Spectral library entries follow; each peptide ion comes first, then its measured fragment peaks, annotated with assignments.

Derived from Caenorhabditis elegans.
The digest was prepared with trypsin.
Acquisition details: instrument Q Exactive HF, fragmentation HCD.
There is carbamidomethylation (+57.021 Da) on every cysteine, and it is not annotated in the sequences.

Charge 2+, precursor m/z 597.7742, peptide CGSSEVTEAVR
86.097	84	?
133.043	53	a1
140.937	26	?
175.119	28	y1
199.070	27	?
218.060	100	b2
305.092	29	b3
575.318	95	y5
588.763	33	precursor-H2O²⁺
674.385	51	y6
675.375	32	?
803.424	34	y7
890.454	54	y8
977.481	42	y9
Confidence in the match: 0.99